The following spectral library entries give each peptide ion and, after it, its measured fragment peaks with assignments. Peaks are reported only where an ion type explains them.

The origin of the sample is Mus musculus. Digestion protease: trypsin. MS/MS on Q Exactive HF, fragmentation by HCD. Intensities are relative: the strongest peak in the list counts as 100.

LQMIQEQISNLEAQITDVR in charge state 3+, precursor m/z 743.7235
mz 274.187 | rel_int 100 | assignment y2
mz 242.149 | rel_int 66 | assignment b2
mz 802.438 | rel_int 45 | assignment y7
mz 373.188 | rel_int 38 | assignment b3
mz 931.481 | rel_int 31 | assignment y8
mz 175.119 | rel_int 22 | assignment y1
mz 603.347 | rel_int 20 | assignment y5
mz 731.403 | rel_int 19 | assignment y6
mz 490.263 | rel_int 18 | assignment y4
mz 202.082 | rel_int 13 | assignment internal SN
mz 486.273 | rel_int 12 | assignment b4
mz 225.122 | rel_int 11 | assignment b2-NH3
mz 197.128 | rel_int 11 | assignment internal IT-H2O
mz 1044.566 | rel_int 11 | assignment y9
mz 258.107 | rel_int 11 | assignment internal QE
mz 389.212 | rel_int 10 | assignment y3
mz 228.134 | rel_int 9 | assignment internal NL
mz 1245.642 | rel_int 9 | assignment y11
mz 871.426 | rel_int 9 | assignment b7
mz 386.166 | rel_int 9 | assignment internal QEQ
mz 200.139 | rel_int 9 | assignment internal NL-CO
mz 215.138 | rel_int 8 | assignment internal IT
mz 353.180 | rel_int 8 | assignment internal IQE-H2O
mz 200.102 | rel_int 7 | assignment internal AQ
mz 714.372 | rel_int 7 | assignment y6-NH3
mz 243.132 | rel_int 7 | assignment internal LE
mz 201.123 | rel_int 7 | assignment internal IS
mz 240.097 | rel_int 7 | assignment internal QE-H2O
mz 913.467 | rel_int 6 | assignment y8-H2O
mz 371.189 | rel_int 6 | assignment internal IQE
mz 614.334 | rel_int 6 | assignment b5
mz 315.166 | rel_int 5 | assignment internal ISN
mz 173.128 | rel_int 5 | assignment internal IS-CO
Posterior probability: 0.99

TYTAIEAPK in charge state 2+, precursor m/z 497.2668
mz 237.123 | rel_int 100 | assignment a2
mz 129.102 | rel_int 44 | assignment y1-H2O
mz 244.166 | rel_int 34 | assignment y2
mz 136.076 | rel_int 32 | assignment immonium Y
mz 729.413 | rel_int 24 | assignment y7
mz 315.203 | rel_int 14 | assignment y3
mz 147.113 | rel_int 11 | assignment y1
mz 265.118 | rel_int 11 | assignment b2
mz 628.364 | rel_int 11 | assignment y6
mz 130.086 | rel_int 9 | assignment y1-NH3
mz 557.330 | rel_int 9 | assignment y5
mz 226.155 | rel_int 8 | assignment y2-H2O
mz 444.246 | rel_int 7 | assignment y4
mz 157.133 | rel_int 6 | assignment internal AI-CO
mz 415.219 | rel_int 5 | assignment internal TAIE
mz 286.176 | rel_int 4 | assignment internal TAI
mz 185.128 | rel_int 4 | assignment internal AI
Posterior probability: 0.99

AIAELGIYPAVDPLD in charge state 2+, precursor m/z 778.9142
mz 344.182 | rel_int 100 | assignment y3
mz 383.194 | rel_int 95 | assignment internal PAVD
mz 555.314 | rel_int 60 | assignment b6
mz 326.170 | rel_int 49 | assignment y3-H2O
mz 157.133 | rel_int 43 | assignment a2
mz 314.172 | rel_int 41 | assignment internal IAE
mz 136.076 | rel_int 39 | assignment immonium Y
mz 185.129 | rel_int 38 | assignment b2
mz 726.369 | rel_int 33 | assignment y7
mz 385.207 | rel_int 32 | assignment b4
mz 247.129 | rel_int 30 | assignment y2
mz 889.430 | rel_int 29 | assignment y8
mz 268.165 | rel_int 28 | assignment internal PAV
mz 286.139 | rel_int 25 | assignment internal AVD
mz 459.207 | rel_int 25 | assignment y4
mz 256.167 | rel_int 21 | assignment b3
mz 229.117 | rel_int 19 | assignment y2-H2O
Posterior probability: 0.99